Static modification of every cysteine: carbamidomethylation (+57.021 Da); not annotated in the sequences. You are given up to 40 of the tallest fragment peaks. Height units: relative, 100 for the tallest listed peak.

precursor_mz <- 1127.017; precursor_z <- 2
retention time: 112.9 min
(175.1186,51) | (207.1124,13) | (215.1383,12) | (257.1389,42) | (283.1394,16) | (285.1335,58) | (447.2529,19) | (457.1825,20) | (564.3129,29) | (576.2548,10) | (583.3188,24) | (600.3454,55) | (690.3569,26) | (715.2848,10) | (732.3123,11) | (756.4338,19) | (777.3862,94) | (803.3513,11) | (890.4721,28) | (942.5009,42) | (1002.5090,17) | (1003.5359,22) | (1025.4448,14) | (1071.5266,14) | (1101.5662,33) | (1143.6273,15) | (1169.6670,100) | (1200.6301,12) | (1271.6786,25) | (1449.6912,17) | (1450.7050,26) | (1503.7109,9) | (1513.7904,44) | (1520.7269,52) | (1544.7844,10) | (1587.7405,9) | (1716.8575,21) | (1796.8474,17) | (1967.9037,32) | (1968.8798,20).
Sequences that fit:
1) HFGDFQASYQEGEGVPSLQR via the M+1 peak, probability 0.90
Monoisotopic mass: 2251.0294 Da; Intensity explained: 44%; Protein: Mitochondrial-processing peptidase subunit beta (A0A3Q0KC72); Protein positions: 242-261; Organism: Schistosoma mansoni; Order not shown by the fragments: H1-F2, G3-D4, F5-Q6, S8-E11, G12-E13, G14-V15, P16-Q19
Peak annotations: 175.1186 [y1], 257.1389 [a2], 285.1335 [b2], 457.1825 [b4], 583.3188 [y5-NH3], 600.3454 [y5], 715.2848 [b6-NH3], 732.3123 [b6], 756.4338 [y7], 803.3513 [b7], 942.5009 [y9], 1449.6912 [y13], 1450.7050 [y13 iso1], 1503.7109 [y14-NH3], 1520.7269 [y14], 1967.9037 [y18]

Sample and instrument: Sample from Schistosoma mansoni. The sample: material: male head; time: adult, 45 days after mouse infection; sex: male. The digesting enzyme was trypsin.